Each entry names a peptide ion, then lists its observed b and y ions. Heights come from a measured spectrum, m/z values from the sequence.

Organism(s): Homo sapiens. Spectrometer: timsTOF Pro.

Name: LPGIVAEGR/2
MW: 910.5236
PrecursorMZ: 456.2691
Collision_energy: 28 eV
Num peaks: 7
268.166 283 b3
432.220 283 y4
531.289 774 y5
644.373 165 y6
701.394 999 y7
737.419 146 b8
798.447 204 y8

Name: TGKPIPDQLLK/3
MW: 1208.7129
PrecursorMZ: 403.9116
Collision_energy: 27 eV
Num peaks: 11
260.197 819 y2
287.171 849 b3
357.213 826 y6^2+
373.281 376 y3
384.224 421 b4
497.308 999 b5
501.340 586 y4
532.311 654 b10^2+
616.366 623 y5
713.419 616 y6
837.446 563 b8

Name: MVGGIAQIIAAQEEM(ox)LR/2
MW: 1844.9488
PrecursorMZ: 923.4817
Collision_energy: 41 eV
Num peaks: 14
345.159 506 b4
435.238 387 y3
529.280 542 b6
564.281 746 y4
657.339 999 b7
770.423 528 b8
821.382 549 y6
883.507 190 b9
892.419 457 y7
954.544 267 b10
963.456 415 y8
1076.541 401 y9
1189.625 274 y10
1317.683 373 y11

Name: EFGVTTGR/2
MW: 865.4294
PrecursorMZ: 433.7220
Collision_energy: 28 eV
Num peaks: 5
333.188 412 y3
434.236 999 y4
533.304 263 y5
590.326 592 y6
737.394 154 y7

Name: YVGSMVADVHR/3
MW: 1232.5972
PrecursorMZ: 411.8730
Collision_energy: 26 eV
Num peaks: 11
263.139 399 b2
312.178 596 y2
407.193 370 b4
411.246 552 y3
526.273 514 y4
530.250 471 b10^2+
597.310 999 y5
696.379 413 y6
827.419 259 y7
914.451 399 y8
971.473 298 y9

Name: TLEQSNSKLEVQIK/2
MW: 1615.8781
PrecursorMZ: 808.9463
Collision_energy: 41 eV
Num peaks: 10
388.255 999 y3
487.324 381 y4
616.366 640 y5
673.315 359 b6
729.451 320 y6
857.545 648 y7
1001.526 389 b9
1130.569 412 b10
1273.711 534 y11
1357.696 503 b12

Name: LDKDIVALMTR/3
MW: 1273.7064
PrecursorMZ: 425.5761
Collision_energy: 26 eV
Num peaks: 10
276.167 279 y2
407.207 999 y3
472.240 311 b4
520.291 688 y4
585.324 524 b5
591.328 770 y5
684.393 291 b6
690.397 647 y6
755.430 348 b7
918.508 626 y8

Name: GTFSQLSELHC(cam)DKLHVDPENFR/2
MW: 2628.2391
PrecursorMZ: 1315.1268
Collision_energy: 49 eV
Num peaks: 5
436.230 366 y3
662.326 999 y5
876.421 198 y7
1013.480 157 y8
1375.595 143 b12

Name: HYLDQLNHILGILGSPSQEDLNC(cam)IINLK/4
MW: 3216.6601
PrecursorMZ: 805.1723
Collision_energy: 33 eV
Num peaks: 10
374.240 929 y3
511.246 705 b8^2+
709.383 999 b12^2+
765.925 629 b13^2+
770.383 776 b6
794.436 705 b14^2+
837.952 391 b15^2+
874.482 259 y7
1116.058 307 b20^2+
1231.635 496 y10

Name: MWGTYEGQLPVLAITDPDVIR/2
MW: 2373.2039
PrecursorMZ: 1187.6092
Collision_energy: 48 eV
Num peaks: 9
599.351 595 y5
714.378 819 y6
768.302 850 b6
815.426 786 y7
825.324 223 b7
928.510 606 y8
953.382 361 b8
1066.466 553 b9
1308.752 999 y12

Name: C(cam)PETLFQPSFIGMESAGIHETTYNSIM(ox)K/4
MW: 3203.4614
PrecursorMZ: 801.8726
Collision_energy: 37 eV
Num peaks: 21
258.091 680 b2
387.133 467 b3
407.232 875 y3
601.265 999 b5
608.307 349 y5
620.287 556 y10^2+
748.333 532 b6
771.371 402 y6
784.375 526 y14^2+
848.896 461 y15^2+
876.392 491 b7
914.416 821 y16^2+
942.927 627 y17^2+
999.469 733 y18^2+
1060.477 343 b9
1073.003 514 y19^2+
1102.509 538 y9
1165.046 692 y21^2+
1167.032 639 b21^2+
1207.545 620 b10
1409.673 219 y12

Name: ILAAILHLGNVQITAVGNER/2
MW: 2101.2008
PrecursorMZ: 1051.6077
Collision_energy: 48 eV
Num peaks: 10
298.213 637 b3
369.250 542 b4
482.334 577 b5
595.418 301 b6
732.477 818 b7
845.561 431 b8
1016.625 431 b10
1257.655 482 y12
1370.739 999 y13
1627.989 215 b16

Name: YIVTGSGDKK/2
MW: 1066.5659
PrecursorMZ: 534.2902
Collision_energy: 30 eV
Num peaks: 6
534.288 999 y5
534.292 118 b5
591.310 523 y6
692.357 424 y7
791.426 509 y8
904.510 325 y9